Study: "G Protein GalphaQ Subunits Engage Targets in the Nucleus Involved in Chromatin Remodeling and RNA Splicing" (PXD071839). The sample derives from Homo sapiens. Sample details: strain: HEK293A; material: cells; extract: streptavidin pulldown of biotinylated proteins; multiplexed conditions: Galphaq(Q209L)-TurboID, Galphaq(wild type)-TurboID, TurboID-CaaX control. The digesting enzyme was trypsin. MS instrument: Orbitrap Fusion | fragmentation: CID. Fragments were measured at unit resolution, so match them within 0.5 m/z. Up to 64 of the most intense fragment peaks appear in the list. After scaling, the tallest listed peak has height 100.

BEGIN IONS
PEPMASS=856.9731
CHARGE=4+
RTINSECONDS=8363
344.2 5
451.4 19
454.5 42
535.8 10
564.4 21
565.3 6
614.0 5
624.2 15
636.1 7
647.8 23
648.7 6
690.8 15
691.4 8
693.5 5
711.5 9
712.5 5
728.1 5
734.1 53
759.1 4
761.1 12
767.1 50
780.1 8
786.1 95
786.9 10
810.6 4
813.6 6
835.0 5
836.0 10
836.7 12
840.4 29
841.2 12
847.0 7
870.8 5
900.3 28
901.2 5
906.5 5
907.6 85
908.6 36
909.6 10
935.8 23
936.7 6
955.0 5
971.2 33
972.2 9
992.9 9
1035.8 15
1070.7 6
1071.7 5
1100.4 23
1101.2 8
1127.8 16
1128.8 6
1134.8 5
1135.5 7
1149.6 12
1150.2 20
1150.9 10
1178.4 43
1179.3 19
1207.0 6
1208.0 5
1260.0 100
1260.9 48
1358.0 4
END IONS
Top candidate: [TMTpro]-GYVK[TMTpro]DVDDGLQAAEEVGYPVM[Oxidation]IK[TMTpro] (confidence 0.99)
Modifications: a TMTpro tag on the N-terminus, a TMTpro tag on K4, oxidation on M21 and a TMTpro tag on K23
Elemental formula: C135[13C]21H249N29[15N]6O47S
Precursor mass error: +6.3 ppm
Intensity explained: 49%
Protein: Acetyl-CoA carboxylase 1 (ACACA, Q13085)
Location: 289-311
Species: Homo sapiens
Precursor neutral mass: 3423.863 Da
Order not shown by the fragments: G1-V6, D7-L10
Explained peaks: b18²⁺ = 1260.0 | y5 = 907.6 | b17²⁺ = 1178.4 | y5²⁺ = 454.5 | y5 iso1 = 908.6 | b13²⁺ = 971.2 | b11²⁺ = 900.3 | b12²⁺ = 935.8 | b15²⁺ = 1100.4 | y2 = 564.4 | y1 = 451.4 | y7 or y18²⁺ = 1127.8 | b14²⁺ = 1035.8 | b16²⁺ = 1149.6 | y6²⁺ = 535.8 | b10²⁺ = 836.0 | y3 = 711.5 | b6²⁺ = 636.1 | y6 = 1070.7 | y2 iso1 = 565.3 | y8²⁺ = 614.0 | y3 iso1 = 712.5 | y6 iso1 = 1071.7 | y4 = 810.6